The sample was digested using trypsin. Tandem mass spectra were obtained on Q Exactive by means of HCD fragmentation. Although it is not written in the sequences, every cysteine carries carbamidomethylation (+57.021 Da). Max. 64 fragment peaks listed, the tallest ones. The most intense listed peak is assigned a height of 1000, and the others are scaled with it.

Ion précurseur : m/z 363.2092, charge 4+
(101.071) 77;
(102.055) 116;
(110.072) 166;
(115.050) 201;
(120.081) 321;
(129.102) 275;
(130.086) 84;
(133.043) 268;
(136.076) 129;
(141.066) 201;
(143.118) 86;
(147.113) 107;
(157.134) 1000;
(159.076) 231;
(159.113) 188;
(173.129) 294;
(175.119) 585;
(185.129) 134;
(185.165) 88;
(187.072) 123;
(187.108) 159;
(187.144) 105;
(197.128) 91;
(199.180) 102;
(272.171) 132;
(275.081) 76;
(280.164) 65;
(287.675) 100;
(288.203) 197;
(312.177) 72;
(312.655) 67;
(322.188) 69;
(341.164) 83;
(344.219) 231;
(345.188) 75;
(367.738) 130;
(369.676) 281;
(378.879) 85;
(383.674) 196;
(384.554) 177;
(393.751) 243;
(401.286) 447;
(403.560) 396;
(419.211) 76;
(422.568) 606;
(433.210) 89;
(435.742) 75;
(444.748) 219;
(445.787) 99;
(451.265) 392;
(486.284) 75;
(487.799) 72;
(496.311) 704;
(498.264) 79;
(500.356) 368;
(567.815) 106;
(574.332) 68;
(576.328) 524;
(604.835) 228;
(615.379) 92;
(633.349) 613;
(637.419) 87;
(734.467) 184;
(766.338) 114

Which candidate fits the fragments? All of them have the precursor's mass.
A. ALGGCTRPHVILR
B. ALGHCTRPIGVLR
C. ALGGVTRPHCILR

The answer is A. Matched b and y ions stand at 16 for A, 7 for B and 10 for C.

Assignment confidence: very strong
Peaks accounted for: 110.072 imm(H), 115.050 int GG, 133.043 imm(C(cam)), 157.134 a(2), 175.119 y(1), 185.129 b(2), 275.081 int GGC, 288.203 y(2), 367.738 y(6) 2+, 384.554 y(9) 3+, 401.286 y(3), 403.560 y(10) 3+, 422.568 y(11) 3+, 445.787 y(7) 2+, 487.799 y(8)-NH3 2+, 496.311 y(8) 2+, 500.356 y(4), 567.815 y(9)-NH3 2+, 576.328 y(9) 2+, 604.835 y(10) 2+, 633.349 y(11) 2+, 637.419 y(5), 734.467 y(6)